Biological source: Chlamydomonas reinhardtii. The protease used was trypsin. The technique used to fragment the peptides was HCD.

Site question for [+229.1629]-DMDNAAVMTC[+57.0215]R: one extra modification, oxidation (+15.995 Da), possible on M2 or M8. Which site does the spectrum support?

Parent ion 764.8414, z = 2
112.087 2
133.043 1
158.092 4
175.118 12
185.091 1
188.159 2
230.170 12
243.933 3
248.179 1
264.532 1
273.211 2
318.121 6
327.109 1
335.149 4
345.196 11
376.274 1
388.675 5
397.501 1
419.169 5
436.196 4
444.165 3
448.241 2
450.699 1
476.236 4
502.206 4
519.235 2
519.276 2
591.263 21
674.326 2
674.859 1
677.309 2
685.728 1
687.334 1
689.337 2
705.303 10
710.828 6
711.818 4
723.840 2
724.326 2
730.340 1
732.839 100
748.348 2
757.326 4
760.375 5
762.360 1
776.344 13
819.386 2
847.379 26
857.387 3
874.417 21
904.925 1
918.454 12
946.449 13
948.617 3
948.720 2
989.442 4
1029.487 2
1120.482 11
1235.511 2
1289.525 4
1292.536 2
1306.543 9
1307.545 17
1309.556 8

With the modification on M8 there is a fit to b3 at 591.263, b5 at 776.344 and b6 at 847.379; with it on M2 there is not. [+229.1629]-DMDNAAVM[+15.9949]TC[+57.0215]R, with M8 as the site.

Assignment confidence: confident
Marked peaks: immonium R-NH3 at 112.087; immonium C(cam) at 133.043; y1-NH3 at 158.092; y1 at 175.118; cleaved tag at 230.170; y2-NH3 at 318.121; y2 at 335.149; b1 at 345.196; y3-NH3 at 419.169; y3 at 436.196; a2 at 448.241; b2 at 476.236; y4-CH4SO at 519.235; b3 at 591.263; a4 at 677.309; y6-CH4SO at 689.337; b4 at 705.303; precursor-CH4SO++ at 732.839; a5 at 748.348; y7-CH4SO at 760.375; b5 at 776.344; a6 at 819.386; b6 at 847.379; y8-CH4SO at 874.417; a7 at 918.454; b7 at 946.449; y9-CH4SO at 989.442; b8-CH4SO at 1029.487; y10-CH4SO at 1120.482